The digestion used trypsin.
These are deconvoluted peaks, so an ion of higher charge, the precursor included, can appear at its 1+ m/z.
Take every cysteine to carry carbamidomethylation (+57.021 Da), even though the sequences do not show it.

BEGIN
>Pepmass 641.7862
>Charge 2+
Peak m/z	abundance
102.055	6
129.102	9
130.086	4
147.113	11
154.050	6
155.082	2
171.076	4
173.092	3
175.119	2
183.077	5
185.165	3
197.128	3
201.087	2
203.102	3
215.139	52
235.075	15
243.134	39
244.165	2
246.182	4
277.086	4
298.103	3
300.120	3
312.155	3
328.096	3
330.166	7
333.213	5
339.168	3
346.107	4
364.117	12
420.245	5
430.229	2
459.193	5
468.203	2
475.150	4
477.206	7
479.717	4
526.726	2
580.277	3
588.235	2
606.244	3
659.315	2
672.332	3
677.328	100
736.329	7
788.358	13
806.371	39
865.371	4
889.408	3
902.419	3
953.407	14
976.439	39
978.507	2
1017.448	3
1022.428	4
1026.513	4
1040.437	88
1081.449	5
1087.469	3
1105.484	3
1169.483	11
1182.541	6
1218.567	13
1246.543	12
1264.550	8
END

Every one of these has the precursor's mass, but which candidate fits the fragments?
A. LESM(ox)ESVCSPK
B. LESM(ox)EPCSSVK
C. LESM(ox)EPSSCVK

Chosen: B (LESM(ox)EPCSSVK).

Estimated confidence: 99%
Marked peaks:
imm(E) 102.055
y1-H2O 129.102
y1-NH3 130.086
y1 147.113
a2 215.139
internal SM(ox) 235.075
b2 243.134
y2 246.182
internal M(ox)E 277.086
b3-H2O 312.155
b3 330.166
y3 333.213
y6 2+ 339.168
internal ESM(ox)-H2O 346.107
internal ESM(ox) 364.117
y4 420.245
b4-H2O 459.193
y8-H2O 2+ 468.203
b4 477.206
y5 580.277
b5-H2O 588.235
b5 606.244
y6-H2O 659.315
y6 677.328
y7-H2O 788.358
y7 806.371
y8-CH4SO 889.408
y8 953.407
y9-CH4SO 976.439
y9-H2O 1022.428
y9 1040.437
y10-CH4SO 1105.484
y10 1169.483